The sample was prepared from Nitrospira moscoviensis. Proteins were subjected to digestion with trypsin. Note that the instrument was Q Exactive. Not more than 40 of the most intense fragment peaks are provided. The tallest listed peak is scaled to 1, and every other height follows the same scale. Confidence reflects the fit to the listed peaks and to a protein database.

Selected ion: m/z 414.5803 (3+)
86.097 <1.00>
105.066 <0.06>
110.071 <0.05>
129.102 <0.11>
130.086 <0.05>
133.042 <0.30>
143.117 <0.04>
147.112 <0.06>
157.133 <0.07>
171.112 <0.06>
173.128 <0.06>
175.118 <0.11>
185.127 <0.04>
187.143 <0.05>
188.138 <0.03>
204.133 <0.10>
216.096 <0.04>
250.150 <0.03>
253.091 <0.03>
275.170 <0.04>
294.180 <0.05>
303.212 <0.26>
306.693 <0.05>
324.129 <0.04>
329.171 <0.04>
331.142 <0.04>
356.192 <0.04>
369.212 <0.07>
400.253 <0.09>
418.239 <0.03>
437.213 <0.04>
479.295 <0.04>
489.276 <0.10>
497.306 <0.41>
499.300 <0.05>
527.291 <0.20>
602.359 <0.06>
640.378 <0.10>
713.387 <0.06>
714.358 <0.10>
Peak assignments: y1 +R = 175.118, y2 +K = 303.212, y3 +D = 418.239, y4 +A = 489.276, y5 +L = 602.359, b4 = 527.291, b5 +L = 640.378, a4 = 499.300, LA-CO internal = 157.133, LA internal = 185.127, Imm-L/I = 86.097
Peptide matches:
  LRQELLADKR - 99%
PTMs: none; Elemental formula: C53H96N18O16; Calculated mass: 1240.7252 Da; Precursor error: -4.9 ppm; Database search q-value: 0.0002; Protein match: peptidylprolyl isomerase (NITMOv2_4628, A0A0K2GJH1); Species: Nitrospira moscoviensis; Measured neutral mass: 1240.719 Da; Residues the ladder does not order: L1-E4